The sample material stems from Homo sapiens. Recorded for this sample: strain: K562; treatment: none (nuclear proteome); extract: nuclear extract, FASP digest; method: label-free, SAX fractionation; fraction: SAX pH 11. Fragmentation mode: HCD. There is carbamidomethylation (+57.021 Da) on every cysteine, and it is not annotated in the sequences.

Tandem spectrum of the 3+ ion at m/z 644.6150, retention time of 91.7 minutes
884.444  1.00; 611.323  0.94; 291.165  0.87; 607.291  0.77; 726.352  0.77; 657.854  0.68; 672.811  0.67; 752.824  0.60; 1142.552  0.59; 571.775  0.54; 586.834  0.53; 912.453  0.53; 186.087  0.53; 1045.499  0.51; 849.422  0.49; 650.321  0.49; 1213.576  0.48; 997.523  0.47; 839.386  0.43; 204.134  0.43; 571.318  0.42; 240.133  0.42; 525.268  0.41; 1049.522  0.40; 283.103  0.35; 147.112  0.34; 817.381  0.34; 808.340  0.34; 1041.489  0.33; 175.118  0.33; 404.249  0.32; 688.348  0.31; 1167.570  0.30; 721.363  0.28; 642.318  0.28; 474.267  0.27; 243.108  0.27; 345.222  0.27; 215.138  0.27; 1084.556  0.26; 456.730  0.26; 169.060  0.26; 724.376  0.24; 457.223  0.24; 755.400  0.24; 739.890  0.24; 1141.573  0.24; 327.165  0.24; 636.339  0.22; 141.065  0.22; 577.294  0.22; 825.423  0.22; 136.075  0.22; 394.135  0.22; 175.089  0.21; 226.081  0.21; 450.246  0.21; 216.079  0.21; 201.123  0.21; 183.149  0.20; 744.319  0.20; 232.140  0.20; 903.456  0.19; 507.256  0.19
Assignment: ANNQCMATESVDHELGR (firm, 99%)
Modified residues: only the fixed ones; Theoretical neutral mass: 1930.8262 Da; Precursor error: -1.5 ppm; Share of listed intensity explained: 39%; Cleavages seen: 14 of 16; Protein: Histone-lysine N-methyltransferase EHMT1 (EHMT1, Q9H9B1); Protein positions: 536-552; Measured neutral mass: 1930.823 Da; Residues whose order the peaks leave open: A1-N2, N3-Q4
Labelled peaks:
  175.118 y1 +R
  232.140 y2 +G
  345.222 y3 +L
  474.267 y4 +E
  611.323 y5 +H
  726.352 y6 +D
  825.423 y7 +V
  912.453 y8 +S
  456.730 y8²⁺
  1041.489 y9 +E
  1142.552 y10 +T
  571.775 y10²⁺
  1213.576 y11 +A
  607.291 y11²⁺
  672.811 y12²⁺ +M
  752.824 y13²⁺ +C
  186.087 b2 +AN
  744.319 y13-NH3²⁺
  808.340 y14-NH3²⁺
  169.060 b2-NH3
  283.103 b3-NH3